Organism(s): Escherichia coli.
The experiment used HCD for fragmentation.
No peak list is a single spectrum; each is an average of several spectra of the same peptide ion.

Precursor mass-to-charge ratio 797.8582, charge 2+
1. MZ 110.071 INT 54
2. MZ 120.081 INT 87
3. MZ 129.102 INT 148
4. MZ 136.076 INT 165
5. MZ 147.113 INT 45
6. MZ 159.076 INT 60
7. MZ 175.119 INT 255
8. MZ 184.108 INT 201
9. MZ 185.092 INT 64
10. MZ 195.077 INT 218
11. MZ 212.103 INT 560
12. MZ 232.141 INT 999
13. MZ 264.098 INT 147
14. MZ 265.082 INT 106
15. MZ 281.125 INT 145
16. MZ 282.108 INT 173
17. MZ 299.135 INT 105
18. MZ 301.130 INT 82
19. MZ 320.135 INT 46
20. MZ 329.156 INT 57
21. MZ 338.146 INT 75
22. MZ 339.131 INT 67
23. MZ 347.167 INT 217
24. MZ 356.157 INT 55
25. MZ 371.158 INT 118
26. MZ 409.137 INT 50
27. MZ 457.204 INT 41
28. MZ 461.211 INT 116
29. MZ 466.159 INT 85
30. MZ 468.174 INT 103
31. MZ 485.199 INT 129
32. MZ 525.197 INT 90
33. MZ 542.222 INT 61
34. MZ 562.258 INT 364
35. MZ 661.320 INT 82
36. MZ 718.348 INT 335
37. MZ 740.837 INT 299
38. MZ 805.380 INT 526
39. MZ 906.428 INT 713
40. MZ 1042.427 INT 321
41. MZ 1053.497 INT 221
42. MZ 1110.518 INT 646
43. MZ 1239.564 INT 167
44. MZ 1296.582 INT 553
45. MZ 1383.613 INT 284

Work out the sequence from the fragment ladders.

Precursor (2+) at m/z 797.8582: neutral mass 1593.702 Da.

y ladder (C-terminus first), start = water + proton (19.018):
y1 175.119: +156.101 = R
y2 232.141: +57.022 = G
y3 347.167: +115.026 = tentatively D
y4 461.211: +114.044 = N
y5 562.258: +101.047 = T
y 718.348: +156.090 = a gap that could be R, or G + V
y 805.380: +87.032 = S
y 906.428: +101.048 = T
y 1053.497: +147.069 = F
y 1110.518: +57.021 = G
y 1239.564: +129.046 = E
y 1296.582: +57.018 = G
y 1383.613: +87.031 = S
The last y ion falls 211.10 short of MH+, which corresponds to a gap that could be N + P

Beginning at a proton (1.007), read the b ions from the N-terminus:
b2 212.103: +211.096 = a gap that could be N + P
b3 299.135: +87.032 = S
b4 356.157: +57.022 = G
b5 485.199: +129.042 = E
b6 542.222: +57.023 = G

So far the sequence reads <gap 211.096>SGEGFTS<gap 156.090>TN<gap 115.026>GR, with masses in place of the unread parts.

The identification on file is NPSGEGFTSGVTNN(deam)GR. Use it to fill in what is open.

211.096 Da is NP, whose residues add up to 211.096.
156.090 Da is GV, whose residues add up to 156.090.
115.026 Da is N(deam), whose residues add up to 115.027.
The peptide's calculated mass is 1593.702 Da.

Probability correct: 98%
Ion assignments:
120.08 → immonium F
175.12 → y1
184.11 → a2
185.09 → internal-PS
195.08 → b2-NH3
212.10 → b2
232.14 → y2
281.13 → b3-H2O
282.11 → b3-NH3
299.14 → b3
329.16 → y3-H2O
338.15 → b4-H2O
339.13 → b4-NH3
347.17 → y3
356.16 → b4
371.16 → internal-PSGE
457.20 → a5
461.21 → y4
468.17 → b5-NH3
485.20 → b5
525.20 → b6-NH3
542.22 → b6
562.26 → y5
718.35 → y7
740.84 → y15 2+
805.38 → y8
906.43 → y9
1053.50 → y10
1110.52 → y11
1239.56 → y12
1296.58 → y13
1383.61 → y14